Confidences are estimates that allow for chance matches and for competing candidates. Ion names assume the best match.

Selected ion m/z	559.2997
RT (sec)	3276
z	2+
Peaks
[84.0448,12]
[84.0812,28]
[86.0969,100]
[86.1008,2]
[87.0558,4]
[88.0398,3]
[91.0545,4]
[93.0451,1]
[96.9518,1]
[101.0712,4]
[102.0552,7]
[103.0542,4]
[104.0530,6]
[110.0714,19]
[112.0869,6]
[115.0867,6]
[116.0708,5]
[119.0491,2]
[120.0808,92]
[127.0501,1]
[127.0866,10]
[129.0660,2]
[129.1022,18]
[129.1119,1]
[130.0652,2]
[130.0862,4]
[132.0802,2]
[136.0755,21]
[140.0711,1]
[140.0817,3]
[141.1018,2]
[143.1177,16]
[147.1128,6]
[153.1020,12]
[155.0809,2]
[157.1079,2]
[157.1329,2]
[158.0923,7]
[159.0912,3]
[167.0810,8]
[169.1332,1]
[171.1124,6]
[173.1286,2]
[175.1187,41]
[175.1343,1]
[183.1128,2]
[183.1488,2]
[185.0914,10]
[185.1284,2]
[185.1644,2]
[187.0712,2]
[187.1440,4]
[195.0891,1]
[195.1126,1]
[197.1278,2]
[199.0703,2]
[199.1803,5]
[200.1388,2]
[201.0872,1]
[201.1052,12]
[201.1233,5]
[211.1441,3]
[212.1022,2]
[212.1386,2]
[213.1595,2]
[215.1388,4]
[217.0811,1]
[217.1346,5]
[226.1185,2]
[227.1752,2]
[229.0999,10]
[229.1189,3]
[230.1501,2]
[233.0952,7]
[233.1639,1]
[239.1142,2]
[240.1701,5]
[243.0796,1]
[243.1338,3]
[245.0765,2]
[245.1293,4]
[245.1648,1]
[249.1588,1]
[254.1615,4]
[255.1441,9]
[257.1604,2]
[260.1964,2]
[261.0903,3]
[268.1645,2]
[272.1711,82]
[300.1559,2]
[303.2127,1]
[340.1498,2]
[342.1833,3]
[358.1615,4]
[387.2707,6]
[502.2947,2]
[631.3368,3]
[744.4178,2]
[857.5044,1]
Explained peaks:
84.0448  imm. E-H2O
86.0969  imm. L/I
88.0398  imm. D
102.0552  a1
104.0530  imm. M
112.0869  imm. R-NH3
129.1119  imm. R
157.1079  y1-H2O
158.0923  y1-NH3
175.1187  y1
233.0952  a2
243.0796  b2-H2O
243.1338  y4-NH3^2+
257.1604  y2-NH3
261.0903  b2
340.1498  internal IED-H2O
358.1615  internal IED
387.2707  y3
502.2947  y4
631.3368  y5
744.4178  y6
857.5044  y7
Top candidate: EMLIEDLVR, probability 99%
Modifications: none | Chemical formula: C48H84N12O16S | Precursor mass error: -0.0 ppm | Matched intensity: 30% | Backbone bonds with an ion: 6 of 8 | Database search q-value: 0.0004 | Order taken from the database: E1-M2, L7-V8

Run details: Enzyme: trypsin. Frag. method: HCD.